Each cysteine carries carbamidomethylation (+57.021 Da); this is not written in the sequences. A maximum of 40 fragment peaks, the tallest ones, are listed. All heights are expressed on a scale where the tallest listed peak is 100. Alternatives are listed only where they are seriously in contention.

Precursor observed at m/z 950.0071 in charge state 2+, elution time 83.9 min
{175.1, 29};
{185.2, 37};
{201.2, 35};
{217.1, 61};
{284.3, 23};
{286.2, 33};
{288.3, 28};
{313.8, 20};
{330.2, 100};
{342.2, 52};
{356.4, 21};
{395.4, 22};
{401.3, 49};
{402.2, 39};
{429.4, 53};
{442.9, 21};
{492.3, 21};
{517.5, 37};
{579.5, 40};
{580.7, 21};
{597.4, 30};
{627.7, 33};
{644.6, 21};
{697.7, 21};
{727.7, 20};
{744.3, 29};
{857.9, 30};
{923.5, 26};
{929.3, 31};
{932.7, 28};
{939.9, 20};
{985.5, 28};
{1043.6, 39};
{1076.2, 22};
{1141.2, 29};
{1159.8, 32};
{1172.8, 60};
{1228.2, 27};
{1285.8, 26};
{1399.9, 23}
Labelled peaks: 517.5 (y5), 1043.6 (y10), 1172.8 (y11), 1285.8 (y12), 1399.9 (y13), 217.1 (b2), 330.2 (b3), 429.4 (b4), 985.5 (b9), 597.4 (b6-NH3), 401.3 (a4)
Possible sequences: {"SELVANLEEGQVIDGVVK": "secure, 99%"}
Modifications: none
Precursor mass error: -0.0 ppm
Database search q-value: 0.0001
Organism: Methylorubrum extorquens
Neutral mass: 1898.000 Da
Residues whose order the peaks leave open: S1-E2, G10-I13, D14-K18

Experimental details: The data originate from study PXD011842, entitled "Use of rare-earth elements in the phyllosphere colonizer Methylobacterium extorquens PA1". The sample was taken from Methylorubrum extorquens PA1. The sample: strain: PA1; material: bacterial cells. enzyme=trypsin. Mass spectrometer Orbitrap Fusion, fragmentation HCD. Expect fragment mass errors of up to 0.5 m/z.